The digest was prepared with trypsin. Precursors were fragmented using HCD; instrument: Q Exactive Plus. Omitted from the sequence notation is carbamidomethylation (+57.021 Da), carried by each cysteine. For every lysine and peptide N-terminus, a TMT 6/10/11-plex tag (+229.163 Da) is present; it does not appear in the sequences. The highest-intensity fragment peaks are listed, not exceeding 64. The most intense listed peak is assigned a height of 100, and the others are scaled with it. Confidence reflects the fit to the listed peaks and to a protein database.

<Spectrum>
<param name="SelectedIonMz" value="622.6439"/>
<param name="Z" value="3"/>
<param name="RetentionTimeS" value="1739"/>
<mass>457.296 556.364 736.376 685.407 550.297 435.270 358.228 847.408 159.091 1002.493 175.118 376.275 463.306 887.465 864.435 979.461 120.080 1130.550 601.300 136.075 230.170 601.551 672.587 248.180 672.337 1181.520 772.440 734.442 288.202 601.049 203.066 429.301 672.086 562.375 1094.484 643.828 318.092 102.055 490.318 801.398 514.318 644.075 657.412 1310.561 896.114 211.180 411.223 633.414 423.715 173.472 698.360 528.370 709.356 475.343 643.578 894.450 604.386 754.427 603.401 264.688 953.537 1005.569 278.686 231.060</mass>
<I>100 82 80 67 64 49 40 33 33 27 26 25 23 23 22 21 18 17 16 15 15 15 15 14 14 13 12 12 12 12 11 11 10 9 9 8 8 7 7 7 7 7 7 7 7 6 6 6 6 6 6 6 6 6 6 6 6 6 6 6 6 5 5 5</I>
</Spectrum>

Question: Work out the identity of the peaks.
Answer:
  175.118 y1 +R
  288.202 y2 +L
  435.270 y3 +F
  550.297 y4 +D
  736.376 y5 +W
  864.435 y6 +Q
  979.461 y7 +D
  1094.484 y8 +D
  1181.520 y9 +S
  1310.561 y10 +E
  358.228 b1 +Q
  457.296 b2 +V
  556.364 b3 +V
  685.407 b4 +E
  772.440 b5 +S
  887.465 b6 +D
  1002.493 b7 +D
  1130.550 b8 +Q
  847.408 y6-NH3
  423.715 y6-H2O^2
  754.427 b5-H2O
  429.301 a2
  528.370 a3
  657.412 a4
  203.066 internal SD
  231.060 internal DD
  318.092 internal SDD
  102.055 imm. E
  120.080 imm. F
  159.091 imm. W
  230.170 whole tag

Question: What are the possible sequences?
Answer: QVVESDDQWDFLR
ID confidence: secure

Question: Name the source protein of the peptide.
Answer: NCT transcriptional regulatory complex subunit A (CTHT_0022570, G0S4E9, Chaetomium thermophilum), residues 384 to 396.

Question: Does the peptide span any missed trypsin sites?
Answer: It has none.